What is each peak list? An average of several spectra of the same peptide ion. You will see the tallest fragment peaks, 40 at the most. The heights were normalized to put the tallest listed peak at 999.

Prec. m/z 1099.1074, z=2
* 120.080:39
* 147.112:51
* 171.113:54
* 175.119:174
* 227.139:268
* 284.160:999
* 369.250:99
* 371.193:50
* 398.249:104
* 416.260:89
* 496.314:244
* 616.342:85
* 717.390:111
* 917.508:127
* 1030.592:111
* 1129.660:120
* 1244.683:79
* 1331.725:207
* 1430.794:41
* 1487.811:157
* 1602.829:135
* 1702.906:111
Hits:
  [Formyl]-VVGIVVDGVSDVLSLTAEQIR [99%]
Calculated monoisotopic mass: 2196.2002 Da
Bond coverage: 15 of 20
Protein: Chemotaxis protein CheW (cheW, P0A964)
Species: Escherichia coli
Fragment matches: 284.16 is b3+, 227.14 is b2+, 496.31 is b5+, 1331.73 is y12+, 175.12 is y1+, 1487.81 is y14+, 1602.83 is y15+, 917.51 is y8+, 1129.66 is y10+, 717.39 is y6+, 1030.59 is y9+, 398.25 is y3-H2O+, 369.25 is internal-VGIV, 416.26 is y3+, 616.34 is y5+, 1244.68 is y11+, 171.11 is internal-GI, 371.19 is internal-EQI, 1430.79 is y13+

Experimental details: The analysed material came from Escherichia coli. Note that fragmentation was by HCD.